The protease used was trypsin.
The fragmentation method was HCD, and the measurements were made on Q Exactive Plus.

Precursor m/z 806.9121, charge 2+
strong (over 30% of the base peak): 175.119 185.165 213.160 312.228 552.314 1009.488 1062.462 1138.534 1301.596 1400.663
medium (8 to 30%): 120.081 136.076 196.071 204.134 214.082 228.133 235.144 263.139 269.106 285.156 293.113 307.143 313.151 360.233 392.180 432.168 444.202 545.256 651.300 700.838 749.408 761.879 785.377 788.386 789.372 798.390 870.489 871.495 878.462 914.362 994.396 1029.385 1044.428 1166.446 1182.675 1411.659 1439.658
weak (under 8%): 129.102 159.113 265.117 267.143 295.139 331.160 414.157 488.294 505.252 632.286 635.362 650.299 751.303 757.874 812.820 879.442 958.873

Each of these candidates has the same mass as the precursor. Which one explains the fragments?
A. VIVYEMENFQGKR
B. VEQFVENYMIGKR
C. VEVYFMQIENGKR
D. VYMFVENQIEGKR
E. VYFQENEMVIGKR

Best fit: A

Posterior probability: 99%
Interpreted peaks:
- b_2, 213.160
- a_2, 185.165
- y_1, 175.119
- y_10, 1301.596
- y_9, 1138.534
- y_8, 1009.488
- y_11, 1400.663
- b_3, 312.228
- Imm-Y, 136.076
- y_10²⁺, 651.300
- y_6, 749.408
- y_11²⁺, 700.838
- internal-VY-CO, 235.144
- internal-VY, 263.139
- internal-YE, 293.113
- Imm-F, 120.081
- internal-VYE, 392.180
- y_3, 360.233
- y_8²⁺, 505.252
- y_4, 488.294
- internal-YE-CO, 265.117
- y_5, 635.362